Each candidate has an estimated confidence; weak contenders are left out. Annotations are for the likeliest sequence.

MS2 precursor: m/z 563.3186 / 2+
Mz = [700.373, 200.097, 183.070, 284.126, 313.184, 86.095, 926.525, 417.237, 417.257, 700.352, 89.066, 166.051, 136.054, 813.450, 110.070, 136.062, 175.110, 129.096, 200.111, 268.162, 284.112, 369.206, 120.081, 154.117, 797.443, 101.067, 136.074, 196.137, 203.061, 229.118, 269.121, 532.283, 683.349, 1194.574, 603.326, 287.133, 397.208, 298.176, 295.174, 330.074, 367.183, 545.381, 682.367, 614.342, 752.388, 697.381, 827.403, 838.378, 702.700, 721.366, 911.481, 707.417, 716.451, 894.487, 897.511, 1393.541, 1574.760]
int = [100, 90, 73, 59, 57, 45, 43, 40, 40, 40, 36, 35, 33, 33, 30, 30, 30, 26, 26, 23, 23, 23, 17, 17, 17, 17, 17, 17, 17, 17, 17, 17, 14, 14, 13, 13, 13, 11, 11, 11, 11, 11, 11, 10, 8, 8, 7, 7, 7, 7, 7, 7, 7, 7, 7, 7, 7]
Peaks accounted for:
| m/z | ion |
|---|---|
| 700.37 | y6 |
| 813.45 | y7 |
| 926.53 | y8 |
| 313.18 | b3 |
| 287.13 | y2-NH3 |
| 683.35 | y6-NH3 |
| 295.17 | b3-H2O |
| 284.13 | int(PAD) |
| 397.21 | int(LPAD) |
| 86.10 | imm L/I |
Suggested sequence: AQILPADIER (high, 90%)
Calculated monoisotopic mass: 1124.6190 Da
Precursor mass error: +3.3 ppm
Explained intensity: 29%
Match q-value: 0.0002
From protein: Pyrimidine-specific ribonucleoside hydrolase RihA (rihA, A6T9S2)
Position in protein: 195-204
Protein's organism: Klebsiella pneumoniae

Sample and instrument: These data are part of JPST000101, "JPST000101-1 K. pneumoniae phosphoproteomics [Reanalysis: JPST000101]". Source organism: Klebsiella pneumoniae. Conditions of this sample: extract: phosphopeptide enrichment. Proteolysis: trypsin. Tandem mass spectra were obtained on TripleTOF 5600.